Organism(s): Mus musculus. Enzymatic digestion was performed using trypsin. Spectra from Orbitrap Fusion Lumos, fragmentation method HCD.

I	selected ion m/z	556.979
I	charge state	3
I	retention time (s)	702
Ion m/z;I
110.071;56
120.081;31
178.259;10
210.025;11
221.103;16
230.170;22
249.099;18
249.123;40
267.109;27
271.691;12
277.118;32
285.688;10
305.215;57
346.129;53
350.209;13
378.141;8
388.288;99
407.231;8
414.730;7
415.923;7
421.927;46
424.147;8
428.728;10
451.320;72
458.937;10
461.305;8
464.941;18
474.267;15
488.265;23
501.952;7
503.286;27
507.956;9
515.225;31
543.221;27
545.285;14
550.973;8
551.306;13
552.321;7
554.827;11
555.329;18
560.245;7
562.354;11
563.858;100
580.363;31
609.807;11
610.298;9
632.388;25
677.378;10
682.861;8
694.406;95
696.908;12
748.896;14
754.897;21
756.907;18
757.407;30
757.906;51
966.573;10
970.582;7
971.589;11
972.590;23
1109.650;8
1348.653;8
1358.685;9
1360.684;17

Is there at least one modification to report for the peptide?
The answer is yes: a TMTpro tag on K5 and a TMTpro tag on K8.

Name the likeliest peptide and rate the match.
FEEHK[TMTpro]NEK[TMTpro]
Conf.: 99%

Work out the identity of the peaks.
{"110.071": "imm. H", "120.081": "imm. F", "249.099": "int(EH-H2O)", "249.123": "a2", "267.109": "int(EH)", "277.118": "b2", "305.215": "intact tag", "421.927": "y5+++", "451.320": "y1", "464.941": "y6+++", "488.265": "b5++", "507.956": "y7+++", "515.225": "a4", "543.221": "b4", "545.285": "b6++", "550.973": "prec-H2O+++", "551.306": "prec-NH3+++", "562.354": "y2-H2O", "563.858": "y4++", "580.363": "y2", "609.807": "b7++", "632.388": "y5++", "677.378": "y3-NH3", "694.406": "y3", "696.908": "y6++"}